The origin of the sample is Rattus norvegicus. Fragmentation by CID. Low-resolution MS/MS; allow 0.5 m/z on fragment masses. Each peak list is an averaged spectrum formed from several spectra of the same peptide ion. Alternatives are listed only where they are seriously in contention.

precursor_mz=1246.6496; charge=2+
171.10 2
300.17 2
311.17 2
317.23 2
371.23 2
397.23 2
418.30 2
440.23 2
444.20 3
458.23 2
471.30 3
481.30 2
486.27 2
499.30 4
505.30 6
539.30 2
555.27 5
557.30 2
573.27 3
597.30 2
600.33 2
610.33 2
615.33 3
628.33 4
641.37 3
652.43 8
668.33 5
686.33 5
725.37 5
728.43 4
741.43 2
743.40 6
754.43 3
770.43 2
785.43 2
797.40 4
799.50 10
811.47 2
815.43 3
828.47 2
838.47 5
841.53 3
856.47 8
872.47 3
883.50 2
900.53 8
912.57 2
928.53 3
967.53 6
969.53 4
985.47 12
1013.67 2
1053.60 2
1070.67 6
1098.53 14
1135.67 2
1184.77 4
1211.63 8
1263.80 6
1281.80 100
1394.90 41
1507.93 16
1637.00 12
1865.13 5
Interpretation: GIEAGAEDLEILPNGLTFFSTGLK
Certainty: 0.99
PTMs: none; Molecular formula: C113H178N26O37; Theoretical neutral mass: 2491.2846 Da; Bond coverage: 19 of 23; Source protein: Serum paraoxonase/arylesterase 1 (Pon1, P55159); Position in protein: 47-70; Taxon: Rattus norvegicus; Residues whose order the peaks leave open: G1-I2, G5-A6, G22-K24
Peaks accounted for:
y3 317.23
y4 418.30
y5 505.30
y6 652.43
y7 799.50
y8 900.53
y9 1013.67
y10 1070.67
y11 1184.77
y12 1281.80
y12²⁺ 641.37
y13 1394.90
y14 1507.93
y14²⁺ 754.43
y15 1637.00
y17 1865.13
b2 171.10
b3 300.17
b4 371.23
b6 499.30
b7 628.33
b8 743.40
b9 856.47
b10 985.47
b11 1098.53
b12 1211.63
y8-NH3 883.50
y10-NH3 1053.60
y12-H2O 1263.80
b6-H2O 481.30
b7-H2O 610.33
b8-H2O 725.37
b9-H2O 838.47
b10-H2O 967.53
a6 471.30
a7 600.33
a9 828.47